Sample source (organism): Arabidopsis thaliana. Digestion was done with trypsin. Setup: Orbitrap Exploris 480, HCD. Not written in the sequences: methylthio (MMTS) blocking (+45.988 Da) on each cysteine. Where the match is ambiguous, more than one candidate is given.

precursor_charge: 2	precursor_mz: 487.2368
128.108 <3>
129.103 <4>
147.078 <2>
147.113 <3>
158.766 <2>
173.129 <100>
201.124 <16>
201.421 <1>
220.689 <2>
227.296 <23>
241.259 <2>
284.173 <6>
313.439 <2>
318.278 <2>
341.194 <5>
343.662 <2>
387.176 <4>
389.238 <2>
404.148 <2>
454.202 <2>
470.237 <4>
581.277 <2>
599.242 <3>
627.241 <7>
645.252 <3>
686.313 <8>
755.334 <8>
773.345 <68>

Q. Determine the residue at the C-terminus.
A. That is lysine (K).

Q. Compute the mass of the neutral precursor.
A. 972.459 Da, i.e. (m/z − 1.00728) × 2.

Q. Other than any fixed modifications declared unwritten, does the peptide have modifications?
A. No, there is none to report.

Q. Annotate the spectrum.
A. 147.113 y1, 284.173 y2, 341.194 y3, 470.237 y4, 686.313 y6, 343.662 y6^2, 773.345 y7, 387.176 y7^2, 201.124 b2, 129.103 y1-H2O, 755.334 y7-H2O, 173.129 a2

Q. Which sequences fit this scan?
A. SISSEEGHK (prob. 0.90)

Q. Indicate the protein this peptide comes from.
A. Peroxisomal fatty acid beta-oxidation multifunctional protein AIM1 (AIM1, Q9ZPI6), residues 169 to 177; the same sequence is also encoded elsewhere (other genes: 2).

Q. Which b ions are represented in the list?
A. b2.

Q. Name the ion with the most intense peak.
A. m/z 173.129 is labelled a2, which refers to the first 2 residues (SI), charge 1+, minus CO.

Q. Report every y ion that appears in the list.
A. y1, y2, y3, y4, y6 and y7.